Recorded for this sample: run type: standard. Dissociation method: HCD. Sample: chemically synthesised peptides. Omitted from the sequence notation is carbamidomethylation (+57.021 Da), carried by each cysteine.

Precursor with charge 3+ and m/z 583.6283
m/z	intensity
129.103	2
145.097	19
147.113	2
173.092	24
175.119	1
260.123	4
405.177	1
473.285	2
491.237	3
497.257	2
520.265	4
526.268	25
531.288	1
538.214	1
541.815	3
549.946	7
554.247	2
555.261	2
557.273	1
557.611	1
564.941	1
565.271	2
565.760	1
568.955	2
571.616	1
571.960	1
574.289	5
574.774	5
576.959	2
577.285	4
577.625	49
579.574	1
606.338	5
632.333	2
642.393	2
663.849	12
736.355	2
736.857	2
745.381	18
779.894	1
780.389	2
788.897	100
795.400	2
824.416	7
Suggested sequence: TASYDEHFRPEKLR 0.99
Mods: none
Monoisotopic mass: 1747.8642 Da
Bond coverage: 9 of 13
Measured neutral mass: 1747.863 Da
Assignments: a2 = 145.10; b2 = 173.09; y1 = 175.12; b3 = 260.12; b4-H2O = 405.18; y7²⁺ = 473.29; y11³⁺ = 497.26; y12³⁺ = 526.27; b5 = 538.21; y8²⁺ = 541.82; y13³⁺ = 549.95; b9²⁺ = 554.25; parent-H2O³⁺ = 577.63; y9²⁺ = 606.34; y5 = 642.39; y10²⁺ = 663.85; y11²⁺ = 745.38; y12-H2O²⁺ = 779.89; y12-NH3²⁺ = 780.39; y12²⁺ = 788.90; y13²⁺ = 824.42